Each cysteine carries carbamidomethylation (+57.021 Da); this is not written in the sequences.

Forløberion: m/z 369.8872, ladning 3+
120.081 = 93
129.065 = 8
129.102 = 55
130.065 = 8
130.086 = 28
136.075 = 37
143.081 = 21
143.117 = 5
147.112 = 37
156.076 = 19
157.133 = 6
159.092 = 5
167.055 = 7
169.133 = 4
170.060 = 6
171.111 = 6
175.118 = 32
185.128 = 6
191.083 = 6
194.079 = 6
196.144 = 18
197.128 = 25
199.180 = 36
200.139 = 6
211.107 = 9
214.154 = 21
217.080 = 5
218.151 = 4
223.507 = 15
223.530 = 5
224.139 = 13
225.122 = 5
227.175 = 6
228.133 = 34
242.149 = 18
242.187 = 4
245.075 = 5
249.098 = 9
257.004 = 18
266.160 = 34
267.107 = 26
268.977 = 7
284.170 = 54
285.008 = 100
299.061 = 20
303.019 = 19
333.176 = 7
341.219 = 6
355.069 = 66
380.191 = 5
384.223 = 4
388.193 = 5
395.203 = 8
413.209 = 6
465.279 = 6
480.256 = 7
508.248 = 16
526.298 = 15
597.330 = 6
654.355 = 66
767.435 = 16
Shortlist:
  VQLLGALEHK	firm
PTMs: none
Precursor error: -4.5 ppm
Matched intensity: 35%
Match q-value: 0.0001
Protein match: Phosphatidylinositol N-acetylglucosaminyltransferase subunit A (Piga, Q64323)
Residues: 285-294
Measured neutral mass: 1106.640 Da
Labelled peaks:
y6 654.355
y1-H2O 129.102
y2 284.170
y1 147.112
y2-H2O 266.160
b2 228.133
y1-NH3 130.086
internal LGA 242.149
y7 767.435
y4 526.298
b2-NH3 211.107
y3-H2O 395.203
a2 200.139
y3 413.209
b3 341.219
y5 597.330
internal LEH 380.191
y7^2 384.223

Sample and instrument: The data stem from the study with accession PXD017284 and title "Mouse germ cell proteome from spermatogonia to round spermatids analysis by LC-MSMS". Sample: Mus musculus. Peptides were generated by digestion with trypsin. How were the spectra acquired? On Q Exactive HF, using HCD.